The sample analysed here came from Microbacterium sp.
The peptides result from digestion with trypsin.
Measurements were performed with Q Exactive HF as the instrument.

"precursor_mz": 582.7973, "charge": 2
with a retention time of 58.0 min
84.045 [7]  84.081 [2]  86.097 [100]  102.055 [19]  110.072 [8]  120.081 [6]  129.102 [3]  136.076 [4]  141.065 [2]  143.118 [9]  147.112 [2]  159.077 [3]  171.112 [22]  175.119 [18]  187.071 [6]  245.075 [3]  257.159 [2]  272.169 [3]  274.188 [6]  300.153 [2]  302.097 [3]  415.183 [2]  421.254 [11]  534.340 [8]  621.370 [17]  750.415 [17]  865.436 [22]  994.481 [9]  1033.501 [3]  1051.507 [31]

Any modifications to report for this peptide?
No, none.

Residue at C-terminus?
Arginine [R].

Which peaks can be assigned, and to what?
- y(1), 175.119
- y(2), 274.188
- y(3), 421.254
- y(4), 534.340
- y(5), 621.370
- y(6), 750.415
- y(7), 865.436
- y(8), 994.481
- y(9), 1051.507
- b(2), 171.112
- b(3), 300.153
- b(4), 415.183
- y(2)-NH3, 257.159
- y(9)-H2O, 1033.501
- a(2), 143.118
- int GE-CO, 159.077
- int GE, 187.071
- int ED, 245.075
- int GED, 302.097
- imm(E-H2O), 84.045
- imm(L/I), 86.097
- imm(E), 102.055
- imm(F), 120.081

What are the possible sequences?
  LGEDESLFVR	0.99